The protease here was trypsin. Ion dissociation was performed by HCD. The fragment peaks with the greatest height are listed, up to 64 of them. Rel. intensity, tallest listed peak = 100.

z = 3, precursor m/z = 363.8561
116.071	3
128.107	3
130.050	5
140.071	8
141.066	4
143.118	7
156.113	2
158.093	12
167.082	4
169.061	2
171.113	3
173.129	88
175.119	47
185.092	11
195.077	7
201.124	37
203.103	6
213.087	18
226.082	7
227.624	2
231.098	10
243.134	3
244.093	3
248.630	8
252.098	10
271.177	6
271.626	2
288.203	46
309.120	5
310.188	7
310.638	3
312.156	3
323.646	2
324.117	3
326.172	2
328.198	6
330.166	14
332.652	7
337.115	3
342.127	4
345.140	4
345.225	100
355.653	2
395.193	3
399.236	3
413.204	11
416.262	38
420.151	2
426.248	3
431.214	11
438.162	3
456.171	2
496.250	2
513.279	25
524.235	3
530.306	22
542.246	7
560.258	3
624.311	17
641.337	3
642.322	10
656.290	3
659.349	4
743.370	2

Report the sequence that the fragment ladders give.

The neutral mass calculated from the precursor m/z 363.8561 and charge 3+ is 1088.546 Da.

Series: y; read from: C-terminus; start: water plus a proton (19.018):
y1 175.119: +156.101 = R
y2 288.203: +113.084 = L/I
y3 345.225: +57.022 = G
y4 416.262: +71.037 = A
y5 530.306: +114.044 = N
y6 659.349: +129.043 = E
From the end of the y ladder to the whole peptide (MH+): 430.20 = a stretch that the mass alone does not identify

With a proton (1.007) as the starting point, the b ladder from the N-terminus reads:
b2 201.124: +200.117 = a gap, perhaps L/I + S, or T + V
b3 330.166: +129.042 = E
b4 431.214: +101.048 = T
b5 560.258: +129.044 = E

Partial sequence: <200.117>ETENAGLR. L = Leu or Ile.

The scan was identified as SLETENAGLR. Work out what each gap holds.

Gap 200.117 -> SL (200.116)
Whole peptide: calculated 1088.546 Da, measured 1088.546.

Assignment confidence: 99%
Fragment assignments:
175.119,y1
288.203,y2
345.225,y3
416.262,y4
530.306,y5
659.349,y6
201.124,b2
330.166,b3
431.214,b4
560.258,b5
158.093,y1-NH3
271.177,y2-NH3
328.198,y3-NH3
399.236,y4-NH3
513.279,y5-NH3
641.337,y6-H2O
642.322,y6-NH3
743.370,y7-NH3
312.156,b3-H2O
413.204,b4-H2O
542.246,b5-H2O
656.290,b6-H2O
173.129,a2
143.118,int. GL-CO
171.113,int. GL
203.103,int. ET-CO
213.087,int. ET-H2O
226.082,int. EN-H2O
231.098,int. ET
243.134,int. LE
244.093,int. EN
345.140,int. TEN